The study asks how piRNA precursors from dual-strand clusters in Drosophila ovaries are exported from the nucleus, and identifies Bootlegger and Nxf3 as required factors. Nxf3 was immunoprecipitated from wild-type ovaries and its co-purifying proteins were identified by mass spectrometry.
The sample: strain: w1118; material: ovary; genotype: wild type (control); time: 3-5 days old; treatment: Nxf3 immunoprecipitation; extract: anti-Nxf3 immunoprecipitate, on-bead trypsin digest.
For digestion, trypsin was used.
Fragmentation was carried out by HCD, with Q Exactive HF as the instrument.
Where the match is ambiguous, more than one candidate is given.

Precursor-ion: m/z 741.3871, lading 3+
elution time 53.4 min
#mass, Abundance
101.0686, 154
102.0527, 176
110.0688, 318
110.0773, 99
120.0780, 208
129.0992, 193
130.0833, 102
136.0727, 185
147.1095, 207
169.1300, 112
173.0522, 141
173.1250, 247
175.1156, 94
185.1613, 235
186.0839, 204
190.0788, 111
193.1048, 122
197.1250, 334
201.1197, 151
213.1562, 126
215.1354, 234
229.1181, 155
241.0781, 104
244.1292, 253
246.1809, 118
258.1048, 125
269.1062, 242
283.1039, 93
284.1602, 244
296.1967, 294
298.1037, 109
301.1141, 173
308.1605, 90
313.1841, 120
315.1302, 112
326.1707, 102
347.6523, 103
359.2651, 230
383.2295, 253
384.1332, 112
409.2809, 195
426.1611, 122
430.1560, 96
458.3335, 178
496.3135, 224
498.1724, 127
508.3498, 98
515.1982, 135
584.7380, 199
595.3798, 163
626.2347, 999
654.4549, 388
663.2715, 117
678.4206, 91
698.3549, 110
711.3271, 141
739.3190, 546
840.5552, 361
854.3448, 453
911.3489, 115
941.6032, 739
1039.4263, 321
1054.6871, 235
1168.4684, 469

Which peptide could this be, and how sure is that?
HMDGGQIDGQEITVSPVVLVK (confident)

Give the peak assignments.
246.1809 = y2, 359.2651 = y3, 458.3335 = y4, 654.4549 = y6, 840.5552 = y8, 941.6032 = y9, 1054.6871 = y10, 269.1062 = b2, 384.1332 = b3, 498.1724 = b5, 626.2347 = b6, 739.3190 = b7, 854.3448 = b8, 1039.4263 = b10, 1168.4684 = b11, 584.7380 = b11 2+, 711.3271 = a7, 229.1181 = int ID, 284.1602 = int VSP, 296.1967 = int PVV, 301.1141 = int DGQ, 315.1302 = int GQE, 383.2295 = int VSPV, 409.2809 = int PVVL, 430.1560 = int DGQE, 508.3498 = int PVVLV

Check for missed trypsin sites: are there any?
No.

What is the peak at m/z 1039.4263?
The ion observed at m/z 1039.4263 is b10. It represents the first 10 residues (HMDGGQIDGQ), charge 1+.